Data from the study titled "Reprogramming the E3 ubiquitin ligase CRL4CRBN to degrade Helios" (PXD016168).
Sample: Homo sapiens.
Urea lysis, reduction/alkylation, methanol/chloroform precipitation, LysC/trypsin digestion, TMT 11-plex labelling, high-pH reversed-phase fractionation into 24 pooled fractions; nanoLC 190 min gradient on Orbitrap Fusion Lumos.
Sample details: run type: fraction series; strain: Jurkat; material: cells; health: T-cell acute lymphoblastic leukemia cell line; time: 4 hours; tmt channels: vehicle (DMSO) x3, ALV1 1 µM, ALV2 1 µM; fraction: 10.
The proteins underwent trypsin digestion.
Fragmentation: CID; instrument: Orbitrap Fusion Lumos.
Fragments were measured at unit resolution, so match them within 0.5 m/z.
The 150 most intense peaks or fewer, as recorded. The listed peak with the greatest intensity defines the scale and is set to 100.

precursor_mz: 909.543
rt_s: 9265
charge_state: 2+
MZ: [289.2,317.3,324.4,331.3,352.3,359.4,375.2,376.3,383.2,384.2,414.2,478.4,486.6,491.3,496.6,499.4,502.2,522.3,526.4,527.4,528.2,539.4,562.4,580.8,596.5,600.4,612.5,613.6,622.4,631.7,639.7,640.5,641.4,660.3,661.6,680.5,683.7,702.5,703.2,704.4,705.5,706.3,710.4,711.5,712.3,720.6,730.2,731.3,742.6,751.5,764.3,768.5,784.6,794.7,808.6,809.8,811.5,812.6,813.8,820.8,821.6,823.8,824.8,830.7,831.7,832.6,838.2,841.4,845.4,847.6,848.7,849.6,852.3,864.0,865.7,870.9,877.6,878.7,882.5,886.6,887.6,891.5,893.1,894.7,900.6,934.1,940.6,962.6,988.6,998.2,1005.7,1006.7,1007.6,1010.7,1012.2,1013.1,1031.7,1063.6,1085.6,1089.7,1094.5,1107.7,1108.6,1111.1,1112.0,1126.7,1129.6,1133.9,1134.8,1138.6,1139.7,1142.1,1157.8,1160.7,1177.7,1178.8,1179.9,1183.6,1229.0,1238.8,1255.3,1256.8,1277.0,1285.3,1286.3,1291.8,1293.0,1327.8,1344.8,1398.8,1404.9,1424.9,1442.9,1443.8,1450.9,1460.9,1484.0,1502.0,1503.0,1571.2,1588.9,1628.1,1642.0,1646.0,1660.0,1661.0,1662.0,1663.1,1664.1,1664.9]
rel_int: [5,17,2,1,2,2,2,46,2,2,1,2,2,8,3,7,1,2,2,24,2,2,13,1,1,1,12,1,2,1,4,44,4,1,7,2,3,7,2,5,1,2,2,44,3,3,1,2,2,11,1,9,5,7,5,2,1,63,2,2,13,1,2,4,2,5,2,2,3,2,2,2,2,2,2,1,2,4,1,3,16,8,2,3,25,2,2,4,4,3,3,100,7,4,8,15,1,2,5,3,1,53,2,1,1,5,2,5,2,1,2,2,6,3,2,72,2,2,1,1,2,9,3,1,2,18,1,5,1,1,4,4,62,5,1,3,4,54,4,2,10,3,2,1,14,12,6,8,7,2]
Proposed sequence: (+229.16)-SPLIATPTFVADK(+229.16) (prob. 99%)
Mods: a TMT 6/10/11-plex tag on the N-terminus and a TMT 6/10/11-plex tag on K13; Theoretical neutral mass: 1817.0704 Da; Intensity explained: 69%; Cleavages seen: 11 of 12; From protein: Nuclear receptor subfamily 2 group C member 2 (NR2C2, P49116); Residues the ladder does not order: P7-T8
Fragment matches:
ion	m/z
a1	289.2
b1	317.3
y1	376.3
y2	491.3
a3	499.4
b3	527.4
b3 M+1	528.2
y3	562.4
a4	612.5
b4	640.5
b4 M+1	641.4
y4	661.6
b5	711.5
y12²⁺	751.5
a6	784.6
y5	808.6
b6	812.6
p-H2O²⁺	900.6
y7-H2O	988.6
y7	1006.7
y7 M+1	1007.6
b8	1010.7
y8-H2O	1089.7
y8	1107.7
y8 M+1	1108.6
b9	1157.8
y9-H2O	1160.7
y9	1178.8
y9 M+1	1179.9
b10	1256.8
y10	1291.8
y10 M+1	1293.0
b11	1327.8
y11	1404.9
b12-H2O	1424.9
b12	1442.9
b12 M+1	1443.8
y12-H2O	1484.0
y12	1502.0
y12 M+1	1503.0